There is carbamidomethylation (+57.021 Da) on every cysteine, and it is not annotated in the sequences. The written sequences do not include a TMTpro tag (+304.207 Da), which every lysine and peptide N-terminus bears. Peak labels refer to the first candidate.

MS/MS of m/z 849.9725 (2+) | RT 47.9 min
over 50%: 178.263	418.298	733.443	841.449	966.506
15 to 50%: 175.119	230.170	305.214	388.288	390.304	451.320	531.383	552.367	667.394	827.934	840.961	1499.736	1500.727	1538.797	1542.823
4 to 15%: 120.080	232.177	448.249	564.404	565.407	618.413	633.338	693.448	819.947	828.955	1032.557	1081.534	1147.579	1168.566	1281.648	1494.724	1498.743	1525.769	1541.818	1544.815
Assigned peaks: 451.320 = y1, 552.367 = y2, 667.394 = y3, 966.506 = y6, 1081.534 = y7, 1168.566 = y8, 1281.648 = y9, 418.298 = b1, 531.383 = b2, 618.413 = b3, 733.443 = b4, 1032.557 = b7, 1147.579 = b8, 390.304 = a1, 840.961 = precursor-H2O++, 305.214 = tag ion
Call: ILSDPSDDTK - 99%
Mods: only the fixed ones
Explained intensity: 53%
Bond coverage: 7 of 9
Precursor neutral mass: 1697.930 Da
Residues whose order the peaks leave open: P5-D7

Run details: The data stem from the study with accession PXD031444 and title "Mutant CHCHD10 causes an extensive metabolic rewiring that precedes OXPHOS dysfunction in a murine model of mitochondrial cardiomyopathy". organism=Mus musculus. Conditions of this sample: material: heart. Protein cleavage by trypsin. Spectra were recorded on Orbitrap Fusion Lumos using HCD fragmentation.